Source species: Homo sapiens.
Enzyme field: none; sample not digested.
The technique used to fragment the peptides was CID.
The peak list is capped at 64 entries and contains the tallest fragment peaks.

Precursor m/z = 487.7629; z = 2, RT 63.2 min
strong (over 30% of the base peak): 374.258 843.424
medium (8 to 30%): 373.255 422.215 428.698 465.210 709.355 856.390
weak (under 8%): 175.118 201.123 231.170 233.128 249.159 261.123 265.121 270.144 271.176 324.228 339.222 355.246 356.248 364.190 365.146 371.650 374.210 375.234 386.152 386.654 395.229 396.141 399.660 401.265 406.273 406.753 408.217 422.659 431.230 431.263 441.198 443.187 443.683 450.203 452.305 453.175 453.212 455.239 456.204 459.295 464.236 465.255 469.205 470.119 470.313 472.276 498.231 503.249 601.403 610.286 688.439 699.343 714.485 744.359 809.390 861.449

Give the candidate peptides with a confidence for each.
YPIEPSGVL
Estimated confidence: 0.95

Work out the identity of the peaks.
231.170	y2
472.276	y5
261.123	b2
374.210	b3
503.249	b4
744.359	b7
843.424	b8
233.128	a2

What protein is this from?
KH domain-containing RNA-binding protein QKI (QKI, Q96PU8), residues 303 to 311.